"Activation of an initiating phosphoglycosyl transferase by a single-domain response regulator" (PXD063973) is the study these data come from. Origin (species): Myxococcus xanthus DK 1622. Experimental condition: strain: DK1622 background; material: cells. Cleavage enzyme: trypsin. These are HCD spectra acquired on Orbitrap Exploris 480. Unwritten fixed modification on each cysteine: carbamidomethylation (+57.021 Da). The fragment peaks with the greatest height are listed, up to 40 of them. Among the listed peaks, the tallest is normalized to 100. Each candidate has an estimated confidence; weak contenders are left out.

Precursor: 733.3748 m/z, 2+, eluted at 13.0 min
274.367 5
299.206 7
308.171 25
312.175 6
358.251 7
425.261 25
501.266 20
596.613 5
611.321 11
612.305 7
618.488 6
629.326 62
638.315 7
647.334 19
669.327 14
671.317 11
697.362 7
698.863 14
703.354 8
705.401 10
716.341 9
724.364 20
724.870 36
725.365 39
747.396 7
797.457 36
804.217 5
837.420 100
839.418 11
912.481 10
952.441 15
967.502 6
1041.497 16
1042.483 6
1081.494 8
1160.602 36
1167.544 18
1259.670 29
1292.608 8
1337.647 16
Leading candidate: KGLSQDPEADLHR
Posterior probability: 99%
Modified residues: none
Molecular formula: C61H100N20O22
Theoretical neutral mass: 1464.7321 Da
Precursor mass error: +2.0 ppm
Marked peaks: b3 299.206 | y2 312.175 | y3 425.261 | y5 611.321 | b6-NH3 612.305 | b6 629.326 | y12^2+ 669.327 | parent-H2O^2+ 724.364 | parent-NH3^2+ 724.870 | y7 837.420 | y8 952.441 | b10 1041.497 | y10 1167.544 | y12 1337.647